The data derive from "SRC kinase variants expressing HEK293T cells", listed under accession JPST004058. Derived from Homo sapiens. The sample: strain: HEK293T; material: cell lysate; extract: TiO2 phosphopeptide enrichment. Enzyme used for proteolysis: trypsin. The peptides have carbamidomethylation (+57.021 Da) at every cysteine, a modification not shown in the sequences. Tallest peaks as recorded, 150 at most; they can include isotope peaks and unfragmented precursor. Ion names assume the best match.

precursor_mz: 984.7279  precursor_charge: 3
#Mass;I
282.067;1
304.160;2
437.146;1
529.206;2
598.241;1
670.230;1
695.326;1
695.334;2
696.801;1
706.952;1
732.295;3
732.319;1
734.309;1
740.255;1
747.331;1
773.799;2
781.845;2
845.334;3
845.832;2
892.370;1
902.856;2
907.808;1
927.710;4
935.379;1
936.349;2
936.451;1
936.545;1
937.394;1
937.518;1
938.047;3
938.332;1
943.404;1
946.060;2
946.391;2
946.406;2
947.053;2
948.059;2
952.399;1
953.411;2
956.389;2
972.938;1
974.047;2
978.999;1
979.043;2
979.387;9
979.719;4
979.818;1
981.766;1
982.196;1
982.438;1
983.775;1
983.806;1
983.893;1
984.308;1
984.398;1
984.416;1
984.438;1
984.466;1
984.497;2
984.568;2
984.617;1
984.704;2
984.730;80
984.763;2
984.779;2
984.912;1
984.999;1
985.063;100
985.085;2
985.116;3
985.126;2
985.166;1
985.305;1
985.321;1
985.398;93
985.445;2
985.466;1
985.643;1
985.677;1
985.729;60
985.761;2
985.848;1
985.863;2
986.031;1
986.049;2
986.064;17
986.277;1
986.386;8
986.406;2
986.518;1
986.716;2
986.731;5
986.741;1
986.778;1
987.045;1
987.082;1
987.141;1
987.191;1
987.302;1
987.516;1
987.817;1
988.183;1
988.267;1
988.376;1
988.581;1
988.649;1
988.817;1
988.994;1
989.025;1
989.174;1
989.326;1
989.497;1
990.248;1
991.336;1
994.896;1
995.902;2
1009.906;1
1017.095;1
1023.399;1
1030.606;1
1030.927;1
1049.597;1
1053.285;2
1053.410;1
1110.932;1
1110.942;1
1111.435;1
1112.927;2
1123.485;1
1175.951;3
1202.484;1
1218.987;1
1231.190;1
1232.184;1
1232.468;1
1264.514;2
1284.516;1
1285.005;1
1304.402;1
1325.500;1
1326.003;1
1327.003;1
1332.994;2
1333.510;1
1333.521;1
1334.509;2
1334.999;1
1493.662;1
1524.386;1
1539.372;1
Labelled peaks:
  984.730 parent³⁺
  304.160 y2
  1264.514 b12
  953.411 y17-H3PO4²⁺
  781.845 b15-H3PO4²⁺
  1332.994 y23²⁺
  979.043 parent-NH3³⁺
  696.801 b13²⁺
  1232.468 y21²⁺
  734.309 y6
  935.379 y8
  1030.927 y18²⁺
  1493.662 b14
  1111.435 y19²⁺ M+1
  732.319 b7
  747.331 b14²⁺
  1110.932 y19²⁺
  598.241 y10²⁺
Likeliest peptide: SSLSNNECGSLDKTS(+79.97)PEMSNSNNDER, 95%
Modified residues: phosphorylation on S15 | Precursor mass error: +2.4 ppm | Bond coverage: 11 of 25 | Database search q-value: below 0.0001 | Source protein: Telomere-associated protein RIF1 (RIF1, Q5UIP0) | Order taken from the database: S1-L3, S4-N5, N6-E7, G9-D12, S15-P16, E17-M18, S19-N20, S21-D24, E25-R26